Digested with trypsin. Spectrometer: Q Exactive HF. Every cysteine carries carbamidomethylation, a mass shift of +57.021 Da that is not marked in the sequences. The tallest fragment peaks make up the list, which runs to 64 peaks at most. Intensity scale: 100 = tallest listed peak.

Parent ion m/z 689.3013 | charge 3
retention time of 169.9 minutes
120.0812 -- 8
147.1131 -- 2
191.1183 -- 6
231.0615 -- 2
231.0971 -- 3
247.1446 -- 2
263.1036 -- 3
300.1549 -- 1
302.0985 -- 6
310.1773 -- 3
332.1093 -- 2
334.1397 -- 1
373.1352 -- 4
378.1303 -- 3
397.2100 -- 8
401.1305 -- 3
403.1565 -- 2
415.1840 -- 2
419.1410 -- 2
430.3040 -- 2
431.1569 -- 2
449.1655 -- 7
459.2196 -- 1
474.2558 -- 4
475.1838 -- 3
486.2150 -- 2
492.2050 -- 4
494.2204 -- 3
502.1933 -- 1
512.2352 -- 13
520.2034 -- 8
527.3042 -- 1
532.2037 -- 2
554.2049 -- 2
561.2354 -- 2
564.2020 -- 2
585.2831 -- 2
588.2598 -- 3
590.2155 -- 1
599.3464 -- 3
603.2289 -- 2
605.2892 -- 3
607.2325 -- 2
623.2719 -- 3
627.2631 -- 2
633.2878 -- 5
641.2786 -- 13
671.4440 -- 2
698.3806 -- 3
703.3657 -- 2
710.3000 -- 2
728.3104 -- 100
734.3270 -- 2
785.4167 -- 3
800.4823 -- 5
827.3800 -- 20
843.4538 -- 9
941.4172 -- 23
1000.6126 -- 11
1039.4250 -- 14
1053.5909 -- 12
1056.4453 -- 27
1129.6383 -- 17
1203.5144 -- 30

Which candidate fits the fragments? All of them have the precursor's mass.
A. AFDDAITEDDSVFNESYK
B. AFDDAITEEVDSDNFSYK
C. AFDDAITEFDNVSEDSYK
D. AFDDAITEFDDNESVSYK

AFDDAITEFDNVSEDSYK, choice C. The matched b and y ions number 9 for A, 9 for B, 15 for C and 11 for D.

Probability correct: 0.99
Assignments: 120.08 Imm-F | 147.11 y1 | 191.12 a2 | 231.06 int(DD) | 231.10 int(TE) | 263.10 int(FD) | 300.15 int(DAI) | 302.10 int(DDA) | 310.18 y2 | 332.11 int(SED) | 334.14 b3 | 378.13 int(FDD) | 397.21 y3 | 415.18 int(DDAI) | 419.14 int(SEDS) | 431.16 b4-H2O | 449.17 b4 | 492.21 a5 | 494.22 y4-H2O | 502.19 b5-H2O | 512.24 y4 | 520.20 b5 | 605.29 a6 | 623.27 y5-H2O | 633.29 b6 | 641.28 y5 | 710.30 y6-H2O | 728.31 y6 | 734.33 b7 | 827.38 y7 | 941.42 y8 | 1039.43 y9-NH3 | 1056.45 y9 | 1203.51 y10